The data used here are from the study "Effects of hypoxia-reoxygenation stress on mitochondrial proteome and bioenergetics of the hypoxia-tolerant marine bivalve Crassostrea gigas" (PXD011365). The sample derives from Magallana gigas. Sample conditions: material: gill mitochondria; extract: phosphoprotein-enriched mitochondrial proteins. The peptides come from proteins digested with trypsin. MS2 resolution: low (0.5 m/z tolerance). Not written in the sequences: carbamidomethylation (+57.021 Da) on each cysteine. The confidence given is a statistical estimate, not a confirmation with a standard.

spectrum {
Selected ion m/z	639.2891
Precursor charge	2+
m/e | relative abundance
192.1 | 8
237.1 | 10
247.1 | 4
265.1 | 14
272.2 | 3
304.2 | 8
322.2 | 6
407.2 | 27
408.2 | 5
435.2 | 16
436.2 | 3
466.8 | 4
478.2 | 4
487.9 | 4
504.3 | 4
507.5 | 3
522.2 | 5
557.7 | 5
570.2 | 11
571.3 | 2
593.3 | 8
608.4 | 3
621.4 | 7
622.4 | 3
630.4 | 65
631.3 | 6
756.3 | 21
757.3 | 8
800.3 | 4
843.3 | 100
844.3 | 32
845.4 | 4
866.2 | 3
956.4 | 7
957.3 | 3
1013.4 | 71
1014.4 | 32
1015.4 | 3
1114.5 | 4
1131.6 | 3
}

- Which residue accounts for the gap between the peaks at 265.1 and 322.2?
  Subtraction gives 57.1, which matches the residue mass of glycine (G) (57.0).

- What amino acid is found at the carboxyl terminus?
  Lysine, written K.

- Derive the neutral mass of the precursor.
  1276.564 Da; that is (m/z − 1.00728) times 2.

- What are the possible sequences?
  YTGISYDEAMK [almost certain]

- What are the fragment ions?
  {"478.2": "y4", "593.3": "y5", "756.3": "y6", "843.3": "y7", "956.4": "y8", "1013.4": "y9", "1114.5": "y10", "557.7": "y10^2", "265.1": "b2", "322.2": "b3", "435.2": "b4", "522.2": "b5", "800.3": "b7", "1131.6": "b10", "247.1": "b2-H2O", "304.2": "b3-H2O", "504.3": "b5-H2O", "237.1": "a2", "407.2": "a4", "630.4": "p-H2O^2", "436.2": "b4 13C", "757.3": "y6 13C", "844.3": "y7 13C", "957.3": "y8 13C", "1014.4": "y9 13C"}

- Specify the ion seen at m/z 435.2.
  mz=435.2; ion=b4; description=the first 4 residues (YTGI), charge 1+